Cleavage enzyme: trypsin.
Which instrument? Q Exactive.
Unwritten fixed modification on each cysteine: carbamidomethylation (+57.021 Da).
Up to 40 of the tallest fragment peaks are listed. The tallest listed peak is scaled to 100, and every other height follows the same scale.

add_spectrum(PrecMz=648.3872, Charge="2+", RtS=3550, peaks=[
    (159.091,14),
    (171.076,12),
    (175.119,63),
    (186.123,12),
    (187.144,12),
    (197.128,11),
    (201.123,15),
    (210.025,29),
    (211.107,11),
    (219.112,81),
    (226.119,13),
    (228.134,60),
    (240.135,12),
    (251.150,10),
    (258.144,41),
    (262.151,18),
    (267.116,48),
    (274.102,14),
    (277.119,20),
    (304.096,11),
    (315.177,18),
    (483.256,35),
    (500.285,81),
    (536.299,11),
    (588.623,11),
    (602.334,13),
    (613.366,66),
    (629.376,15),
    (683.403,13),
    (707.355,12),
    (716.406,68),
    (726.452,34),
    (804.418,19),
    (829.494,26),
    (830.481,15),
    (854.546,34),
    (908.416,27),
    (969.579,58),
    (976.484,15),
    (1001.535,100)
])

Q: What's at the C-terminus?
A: Arginine [R].

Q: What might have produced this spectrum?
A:
- INVDKIIPVER (firm, 99%)

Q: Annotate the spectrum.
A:
ion	m/z
y1	175.119
b2-NH3	211.107
b2	228.134
y4-NH3	483.256
y4	500.285
y5	613.366
b6	683.403
y6	726.452
y7	854.546
y8	969.579

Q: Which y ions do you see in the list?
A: y1, y4, y5, y6, y7 and y8.

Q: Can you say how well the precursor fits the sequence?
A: Against the calculated m/z of 648.3877, the error is -0.8 ppm.